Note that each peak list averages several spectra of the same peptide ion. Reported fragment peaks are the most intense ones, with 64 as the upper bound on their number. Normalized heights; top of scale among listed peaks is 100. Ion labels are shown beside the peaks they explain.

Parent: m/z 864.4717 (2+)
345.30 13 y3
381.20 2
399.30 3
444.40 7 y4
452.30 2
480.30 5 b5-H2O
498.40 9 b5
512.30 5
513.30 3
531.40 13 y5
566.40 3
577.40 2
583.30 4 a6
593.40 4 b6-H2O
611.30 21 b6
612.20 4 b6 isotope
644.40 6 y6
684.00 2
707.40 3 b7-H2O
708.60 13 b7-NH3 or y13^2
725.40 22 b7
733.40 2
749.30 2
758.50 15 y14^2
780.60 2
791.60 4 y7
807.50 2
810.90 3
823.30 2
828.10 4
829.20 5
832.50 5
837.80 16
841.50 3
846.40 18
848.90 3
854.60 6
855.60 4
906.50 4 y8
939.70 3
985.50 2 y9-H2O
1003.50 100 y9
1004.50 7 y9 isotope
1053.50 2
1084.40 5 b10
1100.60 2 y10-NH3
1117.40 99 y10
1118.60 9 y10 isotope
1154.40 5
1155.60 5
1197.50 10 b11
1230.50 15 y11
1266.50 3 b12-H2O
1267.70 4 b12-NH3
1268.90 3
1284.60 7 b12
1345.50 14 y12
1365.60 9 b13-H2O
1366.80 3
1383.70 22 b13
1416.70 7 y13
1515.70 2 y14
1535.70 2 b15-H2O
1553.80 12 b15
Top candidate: VIVADINPDM[Oxidation]LSVGLR
Confidence: 0.99
Calculated monoisotopic mass: 1726.9288 Da; Matched intensity: 80%; Bond coverage: 13 of 15; Protein's organism: Schizosaccharomyces pombe

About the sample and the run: The sample derives from Schizosaccharomyces pombe. Precursor fragmentation: CID. Fragment masses are of low resolution, good to about 0.5 m/z.